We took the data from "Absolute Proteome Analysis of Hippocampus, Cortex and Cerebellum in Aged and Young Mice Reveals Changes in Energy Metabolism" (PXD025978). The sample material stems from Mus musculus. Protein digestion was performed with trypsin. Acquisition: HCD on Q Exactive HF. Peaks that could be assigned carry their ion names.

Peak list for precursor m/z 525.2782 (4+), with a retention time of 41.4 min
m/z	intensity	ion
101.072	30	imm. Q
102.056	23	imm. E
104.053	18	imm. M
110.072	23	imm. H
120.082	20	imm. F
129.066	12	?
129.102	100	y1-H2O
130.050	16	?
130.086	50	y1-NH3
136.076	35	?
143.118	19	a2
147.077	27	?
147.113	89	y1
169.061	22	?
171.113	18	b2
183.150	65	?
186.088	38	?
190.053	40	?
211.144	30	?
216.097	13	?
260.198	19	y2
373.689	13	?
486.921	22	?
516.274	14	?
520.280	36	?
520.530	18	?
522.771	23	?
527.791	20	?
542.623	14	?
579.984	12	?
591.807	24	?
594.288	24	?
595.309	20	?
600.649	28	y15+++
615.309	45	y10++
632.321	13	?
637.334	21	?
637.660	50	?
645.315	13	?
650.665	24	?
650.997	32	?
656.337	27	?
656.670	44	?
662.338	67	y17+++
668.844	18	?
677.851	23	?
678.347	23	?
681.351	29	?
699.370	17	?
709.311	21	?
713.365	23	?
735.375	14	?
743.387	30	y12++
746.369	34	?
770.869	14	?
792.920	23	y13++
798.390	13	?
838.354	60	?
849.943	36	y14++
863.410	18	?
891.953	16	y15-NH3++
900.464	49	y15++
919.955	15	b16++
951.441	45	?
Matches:
1. IGQTNVQKPDRHEGFMLK (confident)
Theoretical neutral mass: 2097.0789 Da; Share of listed intensity explained: 39%; Bond coverage: 9 of 17; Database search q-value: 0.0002; From protein: Oxysterol-binding protein-related protein 6 (Osbpl6, Q8BXR9); Residues: 78-95; Protein's organism: Mus musculus